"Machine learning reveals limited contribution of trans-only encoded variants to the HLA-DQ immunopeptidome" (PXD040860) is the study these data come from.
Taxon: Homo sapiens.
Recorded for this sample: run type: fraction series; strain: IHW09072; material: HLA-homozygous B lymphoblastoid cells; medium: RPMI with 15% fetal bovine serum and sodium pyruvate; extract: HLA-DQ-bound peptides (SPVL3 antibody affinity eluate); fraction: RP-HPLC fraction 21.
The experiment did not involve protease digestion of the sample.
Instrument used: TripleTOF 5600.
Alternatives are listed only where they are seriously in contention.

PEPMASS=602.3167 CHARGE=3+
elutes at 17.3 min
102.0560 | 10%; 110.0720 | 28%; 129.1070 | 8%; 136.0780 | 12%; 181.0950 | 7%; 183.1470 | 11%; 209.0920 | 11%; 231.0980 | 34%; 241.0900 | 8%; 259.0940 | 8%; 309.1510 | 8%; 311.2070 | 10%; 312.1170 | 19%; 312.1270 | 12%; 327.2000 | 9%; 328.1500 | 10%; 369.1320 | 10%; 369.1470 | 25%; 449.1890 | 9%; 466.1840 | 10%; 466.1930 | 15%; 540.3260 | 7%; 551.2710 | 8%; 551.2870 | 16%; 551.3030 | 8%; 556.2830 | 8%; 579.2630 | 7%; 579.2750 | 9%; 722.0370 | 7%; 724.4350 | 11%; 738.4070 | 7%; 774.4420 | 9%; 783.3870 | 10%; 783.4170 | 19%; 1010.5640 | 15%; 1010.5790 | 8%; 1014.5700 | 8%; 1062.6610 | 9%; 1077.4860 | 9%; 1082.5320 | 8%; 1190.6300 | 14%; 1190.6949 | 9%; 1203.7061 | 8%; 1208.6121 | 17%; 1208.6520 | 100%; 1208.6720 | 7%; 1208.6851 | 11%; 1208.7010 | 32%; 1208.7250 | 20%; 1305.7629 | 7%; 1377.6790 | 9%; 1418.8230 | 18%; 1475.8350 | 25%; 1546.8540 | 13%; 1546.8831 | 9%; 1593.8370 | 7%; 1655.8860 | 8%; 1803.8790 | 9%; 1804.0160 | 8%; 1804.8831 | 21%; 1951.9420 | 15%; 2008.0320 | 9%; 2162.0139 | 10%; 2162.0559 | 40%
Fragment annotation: {"556.2830": "y5", "783.3870": "y7 +NL", "1010.5640": "y9 +KV", "1208.6720": "y11 +PT", "1418.8230": "y13 +PL", "1475.8350": "y14 +G", "738.4070": "y14++", "1546.8540": "y15 +A", "259.0940": "b2 +EE", "1190.6300": "y11-H2O", "312.1170": "b3-H2O", "369.1470": "b4-H2O", "466.1930": "b5-H2O", "579.2750": "b6-H2O", "102.0560": "a1", "231.0980": "a2", "110.0720": "imm H"}
Peptide call: EEAGPLPTKVNLAHSEI
P(correct): 90%
Modified residues: none
Elemental formula: C79H129N21O27
Theoretical neutral mass: 1803.9367 Da
Explained intensity: 30%
Protein's organism: Homo sapiens
Observed mass: 1803.928 Da